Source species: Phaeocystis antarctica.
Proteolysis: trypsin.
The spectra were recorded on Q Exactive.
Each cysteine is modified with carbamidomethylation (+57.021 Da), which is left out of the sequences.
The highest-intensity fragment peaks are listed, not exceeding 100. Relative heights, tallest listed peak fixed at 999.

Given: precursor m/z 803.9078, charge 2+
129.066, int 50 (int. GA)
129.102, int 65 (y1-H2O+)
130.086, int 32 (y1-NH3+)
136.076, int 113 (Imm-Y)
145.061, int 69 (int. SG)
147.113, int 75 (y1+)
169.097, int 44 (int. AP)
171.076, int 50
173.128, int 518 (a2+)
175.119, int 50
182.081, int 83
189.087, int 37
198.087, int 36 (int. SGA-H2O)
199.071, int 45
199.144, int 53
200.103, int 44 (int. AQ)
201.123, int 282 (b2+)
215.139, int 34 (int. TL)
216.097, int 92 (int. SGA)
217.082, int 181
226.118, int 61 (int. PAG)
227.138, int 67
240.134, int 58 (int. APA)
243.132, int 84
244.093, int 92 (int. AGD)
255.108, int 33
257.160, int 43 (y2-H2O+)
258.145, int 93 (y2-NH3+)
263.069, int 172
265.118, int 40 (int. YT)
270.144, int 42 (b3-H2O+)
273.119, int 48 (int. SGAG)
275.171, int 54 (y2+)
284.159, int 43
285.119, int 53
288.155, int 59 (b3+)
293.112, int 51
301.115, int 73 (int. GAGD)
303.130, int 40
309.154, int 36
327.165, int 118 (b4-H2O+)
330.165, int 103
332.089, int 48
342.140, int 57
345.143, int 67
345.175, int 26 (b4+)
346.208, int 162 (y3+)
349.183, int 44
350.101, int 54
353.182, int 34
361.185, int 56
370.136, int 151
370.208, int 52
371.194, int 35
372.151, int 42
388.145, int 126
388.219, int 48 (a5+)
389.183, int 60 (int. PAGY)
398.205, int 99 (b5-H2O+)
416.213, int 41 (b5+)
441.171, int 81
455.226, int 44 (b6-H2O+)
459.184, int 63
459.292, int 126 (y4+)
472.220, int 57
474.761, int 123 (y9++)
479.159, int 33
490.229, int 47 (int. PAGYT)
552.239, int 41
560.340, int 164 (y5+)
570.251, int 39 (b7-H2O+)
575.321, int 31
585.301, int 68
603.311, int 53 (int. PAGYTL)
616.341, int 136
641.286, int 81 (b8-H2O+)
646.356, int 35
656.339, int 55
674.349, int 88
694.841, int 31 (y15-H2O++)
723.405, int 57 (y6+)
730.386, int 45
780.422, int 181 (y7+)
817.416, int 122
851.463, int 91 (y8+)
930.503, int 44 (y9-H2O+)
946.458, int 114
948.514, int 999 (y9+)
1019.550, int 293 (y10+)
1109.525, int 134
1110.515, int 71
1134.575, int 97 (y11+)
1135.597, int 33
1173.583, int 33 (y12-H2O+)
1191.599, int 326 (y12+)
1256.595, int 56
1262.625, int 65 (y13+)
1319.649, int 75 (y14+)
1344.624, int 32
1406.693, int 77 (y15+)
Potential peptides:
* SLSGAGDAPAGYTLAQK	near certain
Molecular formula: C69H111N19O25; Matched intensity: 64%; Cleavages seen: 15 of 16; Protein: aconitate hydratase (PANT1444_LOCUS17584, A0A7S0HWX6); Residues: 403-419; Protein's organism: Phaeocystis antarctica; Neutral mass: 1605.801 Da; Order not shown by the fragments: S1-L2
Another precursor seems to contribute: M[+15.9949]DSFYESNPGLSSR [z=2] - 175.12 [y1+] | 263.07 [b2+] | 349.18 [y3+] | 350.10 [b3+] | 616.34 [y6+] | 730.39 [y7+] | 817.42 [y8+] | 946.46 [y9+] | 1109.53 [y10+] | 1256.60 [y11+]